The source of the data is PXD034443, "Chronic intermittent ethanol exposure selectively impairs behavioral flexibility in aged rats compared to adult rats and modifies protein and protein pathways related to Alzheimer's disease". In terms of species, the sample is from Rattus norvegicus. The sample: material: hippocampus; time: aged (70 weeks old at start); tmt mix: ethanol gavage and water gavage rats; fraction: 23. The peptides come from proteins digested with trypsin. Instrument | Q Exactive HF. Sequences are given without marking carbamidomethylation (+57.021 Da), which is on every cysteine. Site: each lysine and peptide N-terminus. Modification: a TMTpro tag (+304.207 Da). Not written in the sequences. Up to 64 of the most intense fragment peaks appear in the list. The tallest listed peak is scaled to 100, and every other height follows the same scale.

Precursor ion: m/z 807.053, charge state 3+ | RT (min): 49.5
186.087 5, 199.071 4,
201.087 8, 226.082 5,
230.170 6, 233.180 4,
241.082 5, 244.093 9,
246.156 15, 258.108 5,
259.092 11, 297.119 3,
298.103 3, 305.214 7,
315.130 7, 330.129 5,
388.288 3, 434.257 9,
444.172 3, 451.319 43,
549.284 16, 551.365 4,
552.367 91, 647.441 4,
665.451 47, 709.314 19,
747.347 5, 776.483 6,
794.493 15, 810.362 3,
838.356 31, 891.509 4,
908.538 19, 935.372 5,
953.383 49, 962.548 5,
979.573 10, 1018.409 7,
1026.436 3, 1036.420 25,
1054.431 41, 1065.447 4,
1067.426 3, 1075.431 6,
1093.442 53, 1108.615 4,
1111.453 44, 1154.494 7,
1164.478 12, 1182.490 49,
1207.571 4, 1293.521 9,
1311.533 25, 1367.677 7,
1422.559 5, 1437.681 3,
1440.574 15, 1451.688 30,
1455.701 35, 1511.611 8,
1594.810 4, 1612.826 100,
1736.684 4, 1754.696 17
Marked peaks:
m/z 451.319: y1 +K
m/z 552.367: y2 +T
m/z 665.451: y3 +L
m/z 794.493: y4 +E
m/z 908.538: y5 +N
m/z 979.573: y6 +A
m/z 1108.615: y7 +E
m/z 434.257: b1 +E
m/z 549.284: b2 +D
m/z 709.314: b3 +C
m/z 838.356: b4 +E
m/z 953.383: b5 +D
m/z 1054.431: b6 +T
m/z 1111.453: b7 +G
m/z 1182.490: b8 +A
m/z 1311.533: b9 +E
m/z 1440.574: b10 +E
m/z 1511.611: b11 +A
m/z 1754.696: b13 +NE
m/z 647.441: y3-H2O
m/z 776.483: y4-H2O
m/z 891.509: y5-NH3
m/z 962.548: y6-NH3
m/z 935.372: b5-H2O
m/z 1036.420: b6-H2O
m/z 1093.442: b7-H2O
m/z 1164.478: b8-H2O
m/z 1293.521: b9-H2O
m/z 1422.559: b10-H2O
m/z 1736.684: b13-H2O
m/z 810.362: a4
m/z 1026.436: a6
m/z 1154.494: a8
m/z 186.087: internal AN
m/z 201.087: internal AE
m/z 226.082: internal NE-H2O
m/z 241.082: internal EE-H2O
m/z 244.093: internal NE
m/z 258.108: internal GAE
m/z 259.092: internal EE
m/z 297.119: internal EAN-H2O
m/z 315.130: internal EAN
m/z 330.129: internal AEE
m/z 444.172: internal EEAN
m/z 305.214: whole tag
Match: EDCEDTGAEEANELTK 99%
Modifications: only the fixed ones
Elemental formula: C86[13C]14H161N21[15N]4O41S
Calculated mass: 2418.1354 Da
Matched intensity: 76%
Cleavages seen: 15 of 15
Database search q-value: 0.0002
From protein: Adenylate cyclase type 9 (Adcy9, M0R5U4)
Location: 1351-1366
Observed mass: 2418.137 Da